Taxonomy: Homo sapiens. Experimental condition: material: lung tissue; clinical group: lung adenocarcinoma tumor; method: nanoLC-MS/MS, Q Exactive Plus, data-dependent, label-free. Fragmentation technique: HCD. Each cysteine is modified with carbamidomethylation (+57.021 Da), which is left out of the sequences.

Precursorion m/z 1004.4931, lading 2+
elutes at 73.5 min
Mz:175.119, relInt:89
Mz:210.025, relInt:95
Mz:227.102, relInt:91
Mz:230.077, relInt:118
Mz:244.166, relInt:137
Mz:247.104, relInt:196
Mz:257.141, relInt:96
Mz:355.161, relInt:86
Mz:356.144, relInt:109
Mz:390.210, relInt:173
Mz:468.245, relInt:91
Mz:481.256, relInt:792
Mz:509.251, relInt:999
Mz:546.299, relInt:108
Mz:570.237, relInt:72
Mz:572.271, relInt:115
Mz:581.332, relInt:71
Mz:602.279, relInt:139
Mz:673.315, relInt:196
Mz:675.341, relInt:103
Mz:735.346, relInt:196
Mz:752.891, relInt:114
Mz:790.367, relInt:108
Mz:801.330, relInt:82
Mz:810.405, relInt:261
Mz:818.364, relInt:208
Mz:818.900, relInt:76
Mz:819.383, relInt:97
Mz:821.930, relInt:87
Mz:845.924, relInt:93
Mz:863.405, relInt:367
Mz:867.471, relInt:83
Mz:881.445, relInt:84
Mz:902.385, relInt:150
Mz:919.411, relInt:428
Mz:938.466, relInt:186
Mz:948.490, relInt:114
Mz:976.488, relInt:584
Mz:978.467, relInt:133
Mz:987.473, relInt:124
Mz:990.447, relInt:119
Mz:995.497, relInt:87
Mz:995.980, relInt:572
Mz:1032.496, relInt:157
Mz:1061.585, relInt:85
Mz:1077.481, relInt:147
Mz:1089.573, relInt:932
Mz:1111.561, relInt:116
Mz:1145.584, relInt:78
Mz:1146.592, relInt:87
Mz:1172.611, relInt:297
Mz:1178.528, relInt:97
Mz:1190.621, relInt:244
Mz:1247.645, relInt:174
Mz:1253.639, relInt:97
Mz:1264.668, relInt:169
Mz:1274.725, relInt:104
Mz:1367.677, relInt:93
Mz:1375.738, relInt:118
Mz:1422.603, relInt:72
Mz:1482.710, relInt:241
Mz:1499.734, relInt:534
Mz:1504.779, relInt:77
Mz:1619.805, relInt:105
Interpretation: [Gln->pyro-Glu]-QLFHPEQLITGKEDAANN
Confidence: likely
Competing matches: [Gln->pyro-Glu]-QIFHPEQLITGKEDAANN (unlikely)
Neutral mass: 2006.972 Da
Identified fragments under the best match:
Mz:175.119, relInt:89, assignment:?
Mz:210.025, relInt:95, assignment:?
Mz:227.102, relInt:91, assignment:int PE
Mz:230.077, relInt:118, assignment:y2-NH3
Mz:244.166, relInt:137, assignment:?
Mz:247.104, relInt:196, assignment:y2
Mz:257.141, relInt:96, assignment:?
Mz:355.161, relInt:86, assignment:b3-NH3
Mz:356.144, relInt:109, assignment:?
Mz:390.210, relInt:173, assignment:?
Mz:468.245, relInt:91, assignment:int PEQL
Mz:481.256, relInt:792, assignment:a4
Mz:509.251, relInt:999, assignment:b4
Mz:546.299, relInt:108, assignment:?
Mz:570.237, relInt:72, assignment:?
Mz:572.271, relInt:115, assignment:?
Mz:581.332, relInt:71, assignment:int PEQLI
Mz:602.279, relInt:139, assignment:?
Mz:673.315, relInt:196, assignment:?
Mz:675.341, relInt:103, assignment:?
Mz:735.346, relInt:196, assignment:b6
Mz:752.891, relInt:114, assignment:b13++
Mz:790.367, relInt:108, assignment:?
Mz:801.330, relInt:82, assignment:y8-NH3
Mz:810.405, relInt:261, assignment:b14++
Mz:818.364, relInt:208, assignment:y8
Mz:818.900, relInt:76, assignment:y15++
Mz:819.383, relInt:97, assignment:?
Mz:821.930, relInt:87, assignment:?
Mz:845.924, relInt:93, assignment:b15++
Mz:863.405, relInt:367, assignment:b7
Mz:867.471, relInt:83, assignment:?
Mz:881.445, relInt:84, assignment:b16++
Mz:902.385, relInt:150, assignment:y9-NH3
Mz:919.411, relInt:428, assignment:y9
Mz:938.466, relInt:186, assignment:b17++
Mz:948.490, relInt:114, assignment:a8
Mz:976.488, relInt:584, assignment:b8
Mz:978.467, relInt:133, assignment:?
Mz:987.473, relInt:124, assignment:?
Mz:990.447, relInt:119, assignment:?
Mz:995.497, relInt:87, assignment:?
Mz:995.980, relInt:572, assignment:prec-NH3++
Mz:1032.496, relInt:157, assignment:y10
Mz:1061.585, relInt:85, assignment:?
Mz:1077.481, relInt:147, assignment:?
Mz:1089.573, relInt:932, assignment:b9
Mz:1111.561, relInt:116, assignment:?
Mz:1145.584, relInt:78, assignment:y11
Mz:1146.592, relInt:87, assignment:y11 iso1
Mz:1172.611, relInt:297, assignment:b10-H2O
Mz:1178.528, relInt:97, assignment:?
Mz:1190.621, relInt:244, assignment:b10
Mz:1247.645, relInt:174, assignment:b11
Mz:1253.639, relInt:97, assignment:?
Mz:1264.668, relInt:169, assignment:?
Mz:1274.725, relInt:104, assignment:?
Mz:1367.677, relInt:93, assignment:?
Mz:1375.738, relInt:118, assignment:b12
Mz:1422.603, relInt:72, assignment:?
Mz:1482.710, relInt:241, assignment:y14-NH3
Mz:1499.734, relInt:534, assignment:y14
Mz:1504.779, relInt:77, assignment:b13
Mz:1619.805, relInt:105, assignment:b14